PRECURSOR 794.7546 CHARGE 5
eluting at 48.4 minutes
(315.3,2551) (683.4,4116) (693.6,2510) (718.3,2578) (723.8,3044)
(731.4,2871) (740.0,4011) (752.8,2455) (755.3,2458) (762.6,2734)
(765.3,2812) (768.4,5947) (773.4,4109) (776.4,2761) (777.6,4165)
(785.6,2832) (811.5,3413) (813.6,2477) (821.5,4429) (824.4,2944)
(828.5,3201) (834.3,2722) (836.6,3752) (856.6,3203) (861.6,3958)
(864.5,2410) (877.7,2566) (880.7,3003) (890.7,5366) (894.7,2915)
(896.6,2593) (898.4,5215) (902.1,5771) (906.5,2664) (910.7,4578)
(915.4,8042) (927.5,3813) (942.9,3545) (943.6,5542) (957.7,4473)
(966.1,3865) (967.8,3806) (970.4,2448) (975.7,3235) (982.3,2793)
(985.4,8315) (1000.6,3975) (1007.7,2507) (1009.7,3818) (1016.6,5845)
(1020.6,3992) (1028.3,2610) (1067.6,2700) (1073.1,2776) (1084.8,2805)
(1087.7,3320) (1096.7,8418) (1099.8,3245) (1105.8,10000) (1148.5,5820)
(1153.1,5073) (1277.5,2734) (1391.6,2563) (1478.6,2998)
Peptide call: NSLVDKPFAAKEDHLLC(cam)TEC(cam)YSNEYSSKC(cam)SEC(cam)K (99%)
Molecular formula: C166H257N45O60S4
Monoisotopic mass: 3968.7325 Da
Error: +1.0 ppm
Explained intensity: 37%
Bond coverage: 16 of 32
Protein: Four and a half LIM domains protein 2 (FHL2, A0A6J0STJ7)
Residues: 73-105
Protein's organism: Pogona vitticeps
Stretches of unproven order: N1-L3, V4-P7, F8-L15, C29-K33
Ions assigned:
- b3, 315.3
- y5, 683.4
- b19+++, 723.8
- y17+++, 731.4
- y12++, 740.0
- y6, 811.5
- y13++, 821.5
- y7, 898.4
- y15++, 966.1
- b17++ or y23-H2O+++, 970.4
- y8, 985.4
- y16-H2O++, 1007.7
- y16++, 1016.6
- b18++, 1020.6
- y26+++, 1073.1
- b19++, 1084.8
- y17++, 1096.7
- y9, 1148.5
- y18++, 1153.1
- y10, 1277.5
- y11, 1391.6
- y12, 1478.6

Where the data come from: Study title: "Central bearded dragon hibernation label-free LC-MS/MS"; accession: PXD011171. The sample was obtained from Pogona vitticeps. Proteins were digested with trypsin. The peptides were measured on Orbitrap Fusion Lumos. Fragment tolerance: 0.5 m/z.